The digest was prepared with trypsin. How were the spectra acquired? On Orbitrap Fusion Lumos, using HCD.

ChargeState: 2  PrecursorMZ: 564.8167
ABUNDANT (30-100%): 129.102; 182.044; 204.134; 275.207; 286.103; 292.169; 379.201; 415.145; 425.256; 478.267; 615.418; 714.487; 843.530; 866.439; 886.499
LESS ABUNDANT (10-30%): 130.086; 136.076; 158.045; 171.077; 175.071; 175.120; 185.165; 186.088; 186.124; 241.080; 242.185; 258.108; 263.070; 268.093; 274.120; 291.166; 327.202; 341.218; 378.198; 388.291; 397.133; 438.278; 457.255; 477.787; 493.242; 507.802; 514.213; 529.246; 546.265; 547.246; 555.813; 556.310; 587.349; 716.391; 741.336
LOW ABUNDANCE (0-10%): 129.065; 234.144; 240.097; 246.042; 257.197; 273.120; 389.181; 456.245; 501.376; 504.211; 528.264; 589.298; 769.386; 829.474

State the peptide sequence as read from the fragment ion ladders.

The precursor is at m/z 564.8167, its charge is 2+, and its neutral mass is 1127.619 Da.

Starting from water plus a proton (19.018), the y series reads from the C-terminus:
y2 275.207: +256.189 = possibly K + K
y3 388.291: +113.084 = L/I
y4 501.376: +113.085 = L/I
y5 615.418: +114.042 = N
y6 714.487: +99.069 = V
y7 843.530: +129.043 = E
Gap between the last y ion and the whole peptide (MH+): 285.10 = residues not identified by this step

The b series goes from the N-terminus, and its starting value is a proton (1.007):
b1 158.045: +157.038 = E with the terminal +27.99
b2 286.103: +128.058 = Q
b3 415.145: +129.042 = E
b4 514.213: +99.068 = V
b6 741.336: +227.123 = a gap, perhaps A + R, or L/I + N, or Q + V
Subtract the last b ion from the whole peptide (MH+, less water): 369.28 = residues not identified by this step

So far the sequence reads [+27.9949]-EQEVNLL[256.189 Da], with masses in place of the unread parts. I and L are not distinguished.

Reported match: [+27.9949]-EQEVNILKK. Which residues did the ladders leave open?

- KK: calculated 256.190, observed 256.189
Whole peptide: calculated 1127.619 Da, measured 1127.619.

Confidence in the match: high
Interpreted peaks: 129.102 (y1-H2O), 130.086 (y1-NH3), 158.045 (b1), 257.197 (y2-H2O), 258.108 (a2), 268.093 (b2-H2O), 275.207 (y2), 286.103 (b2), 327.202 (internal-VNI), 341.218 (internal-NIL), 388.291 (y3), 397.133 (b3-H2O), 415.145 (b3), 456.245 (internal-EVNI), 477.787 (y8-NH3++), 501.376 (y4), 514.213 (b4), 555.813 (p-H2O++), 615.418 (y5), 714.487 (y6), 741.336 (b6), 843.530 (y7)